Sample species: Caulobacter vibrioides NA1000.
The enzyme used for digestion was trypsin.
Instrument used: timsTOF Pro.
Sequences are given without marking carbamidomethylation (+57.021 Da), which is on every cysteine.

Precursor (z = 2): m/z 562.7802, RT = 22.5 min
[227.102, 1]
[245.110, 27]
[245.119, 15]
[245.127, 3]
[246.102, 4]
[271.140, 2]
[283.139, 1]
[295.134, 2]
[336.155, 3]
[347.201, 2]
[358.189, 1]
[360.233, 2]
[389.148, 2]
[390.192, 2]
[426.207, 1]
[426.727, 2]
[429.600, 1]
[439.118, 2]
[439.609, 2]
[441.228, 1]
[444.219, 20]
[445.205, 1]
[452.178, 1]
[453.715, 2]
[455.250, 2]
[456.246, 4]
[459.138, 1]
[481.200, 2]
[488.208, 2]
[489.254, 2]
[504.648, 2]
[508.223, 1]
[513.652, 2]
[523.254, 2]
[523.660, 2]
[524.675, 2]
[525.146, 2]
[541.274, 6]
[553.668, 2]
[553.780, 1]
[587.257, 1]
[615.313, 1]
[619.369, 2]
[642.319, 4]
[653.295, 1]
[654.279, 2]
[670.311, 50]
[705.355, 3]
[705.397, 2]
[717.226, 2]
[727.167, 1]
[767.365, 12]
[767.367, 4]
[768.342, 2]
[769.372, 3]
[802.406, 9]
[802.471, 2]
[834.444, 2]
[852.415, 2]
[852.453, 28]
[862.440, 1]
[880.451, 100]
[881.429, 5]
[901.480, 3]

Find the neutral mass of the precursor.
Take the m/z, subtract 1.00728, multiply what remains by 2, and you get 1123.546 Da.

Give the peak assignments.
y2-H2O	227.102
y2	245.110
b5++	271.140
b4-H2O	426.207
b4	444.219
y4	455.250
b9++	489.254
b5	541.274
parent-H2O++	553.780
a6	642.319
b6-NH3	653.295
b6	670.311
b7	767.367
a8	852.453
b8-H2O	862.440
b8	880.451

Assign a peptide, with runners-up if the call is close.
ARTDPEPLPE
Estimated probability: 0.99
Next best: -

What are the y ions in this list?
y2 and y4.

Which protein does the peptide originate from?
Tryptophan--tRNA ligase (trpS, Q9AC05), residues 234 to 243.

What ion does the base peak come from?
The ion b8 accounts for m/z 880.451: the first 8 residues (ARTDPEPL), charge 1+.

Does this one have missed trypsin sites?
n = 1; after R2.